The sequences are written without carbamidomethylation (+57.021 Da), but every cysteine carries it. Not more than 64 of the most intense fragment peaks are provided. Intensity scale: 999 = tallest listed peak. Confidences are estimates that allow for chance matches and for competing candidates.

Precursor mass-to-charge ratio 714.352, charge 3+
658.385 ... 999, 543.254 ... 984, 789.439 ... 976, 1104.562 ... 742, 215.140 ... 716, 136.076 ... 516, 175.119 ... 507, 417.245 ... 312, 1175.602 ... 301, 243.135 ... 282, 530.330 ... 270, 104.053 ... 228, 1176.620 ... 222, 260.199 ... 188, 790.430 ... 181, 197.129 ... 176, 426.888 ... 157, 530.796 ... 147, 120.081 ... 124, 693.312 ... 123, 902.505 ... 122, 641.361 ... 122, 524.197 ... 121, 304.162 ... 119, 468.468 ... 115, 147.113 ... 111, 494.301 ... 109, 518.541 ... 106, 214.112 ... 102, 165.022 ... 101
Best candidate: LESGSYESIASDLMQLIER
Estimated confidence: secure
Also possible: none
Mods: none | Elemental formula: C91H149N23O34S | Calculated monoisotopic mass: 2140.0358 Da | Share of listed intensity explained: 67% | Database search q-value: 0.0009 | Source protein: Kinesin-like protein (Tb10.61.1750, Q388B7) | Observed mass: 2140.034 Da | Order taken from the database: L1-E2, S3-I9, S11-D12
Ions assigned: 658.385 y5; 789.439 y6; 1104.562 y9; 215.140 a2; 136.076 Imm-Y; 175.119 y1; 417.245 y3; 1175.602 y10; 243.135 b2; 530.330 y4; 104.053 Imm-M; 902.505 y7; 641.361 y5-NH3; 304.162 y2

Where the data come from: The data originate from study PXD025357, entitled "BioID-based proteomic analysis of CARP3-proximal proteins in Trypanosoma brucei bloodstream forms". Sample source (organism): Trypanosoma brucei. Experimental condition: material: cells; time: bloodstream form. Protease: trypsin. Instrument: Q Exactive. Where isotope peaks gave a fragment's charge, it was converted to its singly charged m/z.